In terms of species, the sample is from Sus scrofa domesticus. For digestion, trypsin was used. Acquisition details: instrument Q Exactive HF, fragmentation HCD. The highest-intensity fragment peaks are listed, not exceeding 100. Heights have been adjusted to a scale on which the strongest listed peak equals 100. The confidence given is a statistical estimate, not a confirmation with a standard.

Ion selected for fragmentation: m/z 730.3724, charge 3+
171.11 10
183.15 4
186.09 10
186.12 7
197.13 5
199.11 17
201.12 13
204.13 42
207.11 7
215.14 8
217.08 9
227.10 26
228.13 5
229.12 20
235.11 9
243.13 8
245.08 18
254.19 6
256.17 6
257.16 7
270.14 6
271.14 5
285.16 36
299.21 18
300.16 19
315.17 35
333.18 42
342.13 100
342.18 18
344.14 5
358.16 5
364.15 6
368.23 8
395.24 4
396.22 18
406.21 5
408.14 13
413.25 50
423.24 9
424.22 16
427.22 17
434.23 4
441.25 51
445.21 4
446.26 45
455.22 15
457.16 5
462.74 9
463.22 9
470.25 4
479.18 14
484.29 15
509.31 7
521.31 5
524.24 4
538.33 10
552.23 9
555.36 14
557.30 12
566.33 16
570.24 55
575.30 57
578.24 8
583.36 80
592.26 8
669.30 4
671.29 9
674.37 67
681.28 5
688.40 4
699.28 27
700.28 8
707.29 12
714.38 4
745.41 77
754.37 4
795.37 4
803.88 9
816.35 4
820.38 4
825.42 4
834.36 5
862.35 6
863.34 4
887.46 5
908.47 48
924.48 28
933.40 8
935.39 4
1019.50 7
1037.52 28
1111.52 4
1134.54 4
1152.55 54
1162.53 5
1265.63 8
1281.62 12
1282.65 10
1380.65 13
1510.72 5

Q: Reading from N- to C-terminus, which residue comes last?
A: K, lysine.

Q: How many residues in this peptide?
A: The peptide has 19 residues.

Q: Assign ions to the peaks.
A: y2 +GK (204.13), y3 +E (333.18), y4 +I (446.26), y5 +E (575.30), y6 +V (674.37), y7 +A (745.41), y8 +Y (908.47), y9 +E (1037.52), y10 +D (1152.55), y11 +I (1265.63), y12 +D (1380.65), y14(2+) +PE (803.88), b1 +(+57.02)-I (171.11), b2 +K (299.21), b3 +N (413.25), b4 +A (484.29), b5 +V (583.36), b8 +PED (924.48), b8(2+) (462.74), b11 +IDE (1281.62), y2-18 (186.12), y3-18 (315.17), y5-18 (557.30), y9-18 (1019.50), y10-18 (1134.54), y14-17(2+) (795.37), b3-18 (395.24), b3-17 (396.22), b5-17 (566.33), a5 (555.36), internal NA (186.09), internal VP (197.13), internal PE-28 (199.11), internal DI-28 (201.12), internal YA-28 (207.11), internal EI-28 (215.14), internal ED-28 (217.08), internal PE (227.10), internal DI (229.12), internal YA (235.11), internal EI (243.13), internal ED (245.08), internal NAV (285.16), internal AVE (300.16), internal PED (342.13), internal DID (344.14), internal EDI (358.16), internal EYA (364.15), internal DEY (408.14), internal PEDI (455.22), internal EYAV (463.22), internal DEYA (479.18), internal PEDID (570.24), internal PEDIDE (699.28)

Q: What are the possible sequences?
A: (+57.02)-IKNAVPEDIDEYAVEIEGK
Chance of being right: 0.85
Next best: none of these (prob. 0.15)

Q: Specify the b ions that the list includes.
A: b1, b2, b3, b4, b5, b8 and b11.